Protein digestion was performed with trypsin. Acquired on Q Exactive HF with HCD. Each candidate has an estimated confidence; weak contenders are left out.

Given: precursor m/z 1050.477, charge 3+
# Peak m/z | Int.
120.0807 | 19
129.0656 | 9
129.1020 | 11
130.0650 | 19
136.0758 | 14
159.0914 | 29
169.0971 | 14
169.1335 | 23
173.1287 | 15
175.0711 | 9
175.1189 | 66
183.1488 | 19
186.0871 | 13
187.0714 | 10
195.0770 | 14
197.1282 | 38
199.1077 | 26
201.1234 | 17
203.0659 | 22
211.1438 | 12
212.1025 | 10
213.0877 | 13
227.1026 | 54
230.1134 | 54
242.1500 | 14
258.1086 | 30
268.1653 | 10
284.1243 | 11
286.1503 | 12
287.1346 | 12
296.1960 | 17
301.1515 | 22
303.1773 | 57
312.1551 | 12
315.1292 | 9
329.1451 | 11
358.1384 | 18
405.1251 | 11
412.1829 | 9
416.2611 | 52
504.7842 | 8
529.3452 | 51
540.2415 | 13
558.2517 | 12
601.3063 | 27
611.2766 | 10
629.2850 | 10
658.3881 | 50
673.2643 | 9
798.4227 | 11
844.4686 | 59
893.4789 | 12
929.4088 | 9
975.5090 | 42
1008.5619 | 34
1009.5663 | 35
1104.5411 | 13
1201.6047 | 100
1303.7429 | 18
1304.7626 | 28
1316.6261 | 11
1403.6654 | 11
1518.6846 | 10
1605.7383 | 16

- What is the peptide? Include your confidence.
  {"TQAGEAAGGWTGQESLSDSDPEMWELLQR": "99%"}

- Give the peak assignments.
  129.0656 is int. AG, 159.0914 is Imm-W, 173.1287 is int. SL-CO, 175.0711 is int. SD-CO, 175.1189 is y1+, 186.0871 is int. GQ, 187.0714 is int. GE, 199.1077 is int. PE-CO, 201.1234 is int. SL, 203.0659 is int. SD, 212.1025 is b2-H2O+, 213.0877 is b2-NH3+, 227.1026 is int. PE, 230.1134 is b2+, 242.1500 is int. LQ, 258.1086 is int. QE, 284.1243 is b3-NH3+, 286.1503 is y2-NH3+, 287.1346 is int. TGQ, 301.1515 is b3+, 303.1773 is y2+, 315.1292 is int. GQE, 329.1451 is int. AGEA, 405.1251 is int. SDSD, 416.2611 is y3+, 529.3452 is y4+, 540.2415 is b6-H2O+, 558.2517 is b6+, 601.3063 is y9++, 611.2766 is b7-H2O+, 629.2850 is b7+, 658.3881 is y5+, 673.2643 is int. PEMWE, 844.4686 is y6+, 929.4088 is b10+, 975.5090 is y7+, 1104.5411 is y8+, 1201.6047 is y9+, 1316.6261 is y10+, 1403.6654 is y11+, 1518.6846 is y12+

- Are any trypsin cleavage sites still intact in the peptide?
  The peptide contains none.

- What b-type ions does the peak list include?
  b2, b3, b6, b7 and b10.

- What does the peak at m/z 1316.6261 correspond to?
  m/z 1316.6261 is labelled y10+, which refers to the last 10 residues (DPEMWELLQR), charge 1+.

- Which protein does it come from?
  Serine hydroxymethyltransferase, mitochondrial (Shmt2, Q9CZN7), residues 34 to 62.